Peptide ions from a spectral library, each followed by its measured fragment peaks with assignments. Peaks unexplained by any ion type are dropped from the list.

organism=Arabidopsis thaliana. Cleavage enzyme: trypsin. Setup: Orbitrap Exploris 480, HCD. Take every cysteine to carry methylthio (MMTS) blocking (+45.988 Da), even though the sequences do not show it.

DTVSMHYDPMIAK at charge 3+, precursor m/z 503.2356
'129.103': 3642 [y1-H2O]
'130.087': 1848 [y1-NH3]
'136.076': 1178 [Y immonium]
'147.113': 4371 [y1]
'189.088': 10000 [a2]
'199.072': 1988 [b2-H2O]
'200.140': 889 [y2-H2O]
'201.125': 1059 [y2-NH3]
'217.083': 3991 [b2]
'218.151': 5140 [y2]
'229.101': 1676 [int PM]
'269.108': 878 [int MH]
'298.140': 788 [b3-H2O]
'301.131': 722 [int HY]
'331.235': 1639 [y3]
'338.129': 1068 [int SMH-H2O]
'342.186': 1109 [int PMI]
'344.128': 548 [int DPM]
'356.139': 2250 [int SMH]
'416.158': 1697 [int HYD]
'455.209': 928 [int VSMH]
'462.275': 507 [y4]
'487.743': 6999 [y8²⁺]
'519.202': 520 [int SMHY]
'547.198': 652 [int MHYD]
'553.264': 1447 [y9²⁺]
'559.328': 8177 [y5]
'596.779': 3896 [y10²⁺]
'646.316': 1712 [y11²⁺]
'674.358': 1358 [y6]
'837.418': 4297 [y7]
'974.478': 1993 [y8]
P(correct): 99%

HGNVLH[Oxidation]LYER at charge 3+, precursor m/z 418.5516
'136.076': 1648 [Y immonium]
'158.093': 390 [y1-NH3]
'172.072': 461 [int GN]
'175.119': 3623 [y1]
'195.088': 2257 [b2]
'249.161': 518 [int LY-CO]
'265.119': 233 [int YE-CO]
'267.146': 887 [int LH[Oxidation]]
'271.141': 443 [int GNV]
'277.155': 253 [int LY]
'286.152': 229 [y2-H2O]
'287.136': 733 [y2-NH3]
'290.659': 512 [y4²⁺]
'291.121': 1525 [b3-H2O]
'293.113': 357 [int YE]
'304.162': 2303 [y2]
'309.131': 4419 [b3]
'329.159': 352 [b6-NH3²⁺]
'337.672': 677 [b6²⁺]
'380.205': 3315 [a4]
'390.187': 374 [b4-H2O]
'408.200': 10000 [b4]
'412.549': 632 [precursor-H2O³⁺]
'450.199': 475 [y3-NH3]
'467.226': 5547 [y3]
'493.290': 548 [a5]
'504.259': 280 [b5-NH3]
'521.285': 1532 [b5]
'580.310': 5405 [y4]
'674.337': 1422 [b6]
'716.338': 3835 [y5-NH3]
'733.365': 3748 [y5]
'846.448': 801 [y6]
P(correct): 90%